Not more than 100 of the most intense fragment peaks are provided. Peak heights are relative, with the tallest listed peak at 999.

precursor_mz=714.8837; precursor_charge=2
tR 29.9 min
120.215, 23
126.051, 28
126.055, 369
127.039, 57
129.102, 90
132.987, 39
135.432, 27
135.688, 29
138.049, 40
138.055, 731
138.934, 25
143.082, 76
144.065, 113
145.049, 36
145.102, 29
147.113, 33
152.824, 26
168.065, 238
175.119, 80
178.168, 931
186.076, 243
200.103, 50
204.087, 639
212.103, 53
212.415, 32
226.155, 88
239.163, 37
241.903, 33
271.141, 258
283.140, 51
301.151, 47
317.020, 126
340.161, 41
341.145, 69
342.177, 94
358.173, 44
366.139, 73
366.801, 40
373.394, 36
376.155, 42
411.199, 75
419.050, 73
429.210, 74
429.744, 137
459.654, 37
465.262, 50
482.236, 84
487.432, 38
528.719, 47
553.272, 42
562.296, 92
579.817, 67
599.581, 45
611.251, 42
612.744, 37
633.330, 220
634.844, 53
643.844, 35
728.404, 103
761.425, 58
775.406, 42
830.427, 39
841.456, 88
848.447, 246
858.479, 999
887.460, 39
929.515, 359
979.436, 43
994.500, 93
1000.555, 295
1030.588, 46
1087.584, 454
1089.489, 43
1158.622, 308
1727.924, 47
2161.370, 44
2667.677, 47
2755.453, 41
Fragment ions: y1 175.12; y6 562.30; y7 633.33; y8 761.43; y9 858.48; y9++ 429.74; y10 929.52; y10++ 465.26; y11 1000.56; y12 1087.58; y13 1158.62; y13++ 579.82; y14++ 643.84; b2 143.08; b3 271.14; b4 342.18; b5 429.21; y9-NH3 841.46; y14-H2O++ 634.84; b5-H2O 411.20; b6-H2O 482.24; b7-H2O 553.27; int(AQ) 200.10; int(PK) 226.16; int(ASAA) 301.15; int(AQAS) 358.17
Matches:
1) AAQASAAPKAGTATGR (0.99)
Error: +3.3 ppm; Share of listed intensity explained: 43%; Bonds covered: 10 of 15; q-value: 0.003; Protein match: ATP synthase F(1) complex catalytic subunit beta, mitochondrial (Atp5f1b, P56480); Location: 47-62; Species: Mus musculus; Order not shown by the fragments: G11-G15

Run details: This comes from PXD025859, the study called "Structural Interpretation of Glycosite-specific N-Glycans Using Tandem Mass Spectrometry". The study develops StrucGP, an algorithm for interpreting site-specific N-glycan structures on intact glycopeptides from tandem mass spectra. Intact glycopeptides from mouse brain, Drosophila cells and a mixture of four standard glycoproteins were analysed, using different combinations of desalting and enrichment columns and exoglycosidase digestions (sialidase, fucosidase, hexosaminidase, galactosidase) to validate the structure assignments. Experimental condition: organism: Mus musculus; material: brain; treatment: untreated; extract: C18 desalting, MAX then HILIC glycopeptide enrichment. Proteolytic enzyme: trypsin. The measurements used Orbitrap Fusion Lumos as the mass spectrometer and HCD for fragmentation.